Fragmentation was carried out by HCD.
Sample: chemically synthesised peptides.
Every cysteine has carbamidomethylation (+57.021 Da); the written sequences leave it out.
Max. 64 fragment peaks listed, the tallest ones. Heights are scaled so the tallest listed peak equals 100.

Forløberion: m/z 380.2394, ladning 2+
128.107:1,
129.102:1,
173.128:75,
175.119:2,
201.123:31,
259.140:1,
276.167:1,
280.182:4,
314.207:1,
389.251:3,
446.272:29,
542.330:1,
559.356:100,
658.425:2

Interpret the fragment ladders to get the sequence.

The precursor's neutral mass is 758.464 Da, given m/z 380.2394 and charge 2+.

The y ladder begins at 19.018 (water plus a proton) and is read from the C-terminus:
y1 175.119: +156.101 = R
y2 276.167: +101.048 = T
y3 389.251: +113.084 = L/I
y4 446.272: +57.021 = G
y5 559.356: +113.084 = L/I
y6 658.425: +99.069 = V
From the final y ion to the full peptide (MH+): 101.05 = T

Here is the b series, read from the N-terminus and starting from a proton (1.007):
b2 201.123: +200.116 = a mass that would fit L/I + S, or T + V
b3 314.207: +113.084 = L/I

The peptide that matches is TVLGLTR, with a calculated mass of 758.465 Da. Note that the steps do not separate L from I.

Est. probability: 0.99
Fragment ions: 173.13 = a2; 175.12 = y1; 201.12 = b2; 259.14 = y2-NH3; 276.17 = y2; 280.18 = y5^2; 314.21 = b3; 389.25 = y3; 446.27 = y4; 542.33 = y5-NH3; 559.36 = y5; 658.43 = y6